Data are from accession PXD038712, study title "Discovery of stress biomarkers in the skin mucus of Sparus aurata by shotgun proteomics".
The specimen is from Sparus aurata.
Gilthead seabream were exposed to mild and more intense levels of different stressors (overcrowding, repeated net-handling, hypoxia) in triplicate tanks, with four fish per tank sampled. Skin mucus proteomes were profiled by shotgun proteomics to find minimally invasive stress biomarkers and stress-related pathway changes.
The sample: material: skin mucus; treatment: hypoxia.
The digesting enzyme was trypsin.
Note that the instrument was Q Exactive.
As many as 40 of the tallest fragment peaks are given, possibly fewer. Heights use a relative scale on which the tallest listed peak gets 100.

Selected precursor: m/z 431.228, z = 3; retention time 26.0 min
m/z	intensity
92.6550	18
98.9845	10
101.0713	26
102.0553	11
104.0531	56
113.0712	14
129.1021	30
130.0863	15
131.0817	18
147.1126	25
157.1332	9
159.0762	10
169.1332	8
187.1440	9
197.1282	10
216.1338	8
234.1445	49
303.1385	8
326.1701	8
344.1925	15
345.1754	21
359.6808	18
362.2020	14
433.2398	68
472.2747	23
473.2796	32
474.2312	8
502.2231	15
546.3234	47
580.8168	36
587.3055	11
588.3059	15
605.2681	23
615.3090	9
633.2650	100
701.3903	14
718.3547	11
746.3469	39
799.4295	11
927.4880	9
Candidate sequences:
1. MSREEILAQSK (prob. 0.99)
Modifications: none
Formula: C53H94N16O19S
Bonds covered: 7 of 10
Organism: Sparus aurata
Neutral mass: 1290.662 Da
Residues whose order the peaks leave open: S2-E5
Peak assignments:
101.0713  imm Q
102.0553  imm E
104.0531  imm M
129.1021  y1-H2O
130.0863  y1-NH3
147.1126  y1
216.1338  y2-H2O
234.1445  y2
344.1925  y3-H2O
345.1754  y3-NH3
362.2020  y3
433.2398  y4
502.2231  int. SREE
546.3234  y5
580.8168  y10^2
605.2681  a5
633.2650  b5
718.3547  a6
746.3469  b6